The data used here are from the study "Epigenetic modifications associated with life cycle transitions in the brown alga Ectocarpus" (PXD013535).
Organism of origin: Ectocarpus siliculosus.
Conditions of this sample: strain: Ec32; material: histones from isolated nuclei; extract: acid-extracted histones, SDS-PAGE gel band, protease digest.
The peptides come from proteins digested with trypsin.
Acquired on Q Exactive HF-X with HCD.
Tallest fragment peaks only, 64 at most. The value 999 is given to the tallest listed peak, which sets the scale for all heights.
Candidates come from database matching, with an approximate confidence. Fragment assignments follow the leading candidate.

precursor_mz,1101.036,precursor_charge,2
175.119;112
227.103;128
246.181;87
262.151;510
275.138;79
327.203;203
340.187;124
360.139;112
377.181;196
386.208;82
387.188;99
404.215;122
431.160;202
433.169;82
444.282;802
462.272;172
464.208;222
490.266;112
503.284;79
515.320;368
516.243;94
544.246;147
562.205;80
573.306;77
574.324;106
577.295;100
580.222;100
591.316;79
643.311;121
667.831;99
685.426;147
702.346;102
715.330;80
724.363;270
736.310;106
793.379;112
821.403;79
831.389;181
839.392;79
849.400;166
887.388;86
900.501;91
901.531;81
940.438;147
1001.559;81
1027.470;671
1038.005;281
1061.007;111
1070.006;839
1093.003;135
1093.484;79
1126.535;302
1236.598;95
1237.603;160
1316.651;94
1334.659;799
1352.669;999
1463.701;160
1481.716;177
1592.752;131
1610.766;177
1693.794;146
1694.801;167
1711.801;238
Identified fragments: 175.119 [y1 +R] | 262.151 [y2 +S] | 377.181 [y3 +D] | 464.208 [y4 +S] | 577.295 [y5 +I] | 724.363 [y6 +F] | 839.392 [y7 +D] | 940.438 [y8 +T] | 1027.470 [y9 +S] | 1126.535 [y10 +V] | 1352.669 [y12 +P[Oxidation]L] | 1481.716 [y13 +E] | 1610.766 [y14 +E] | 1711.801 [y15 +T] | 327.203 [b4] | 490.266 [b5 +Y] | 591.316 [b6 +T] | 849.400 [b8 +EE] | 1334.659 [y12-H2O] | 667.831 [y12-H2O 2+] | 1463.701 [y13-H2O] | 1592.752 [y14-H2O] | 1693.794 [y15-H2O] | 573.306 [b6-H2O] | 702.346 [b7-H2O] | 831.389 [b8-H2O] | 462.272 [a5] | 821.403 [a8] | 360.139 [internal TEE] | 1694.801 [y15-H2O isotope]
Interpretation: GVIGYTEEP[Oxidation]LVSTDFISDSR
Assignment confidence: moderate, 75%
Alternatives: n/a
Precursor neutral mass: 2200.057 Da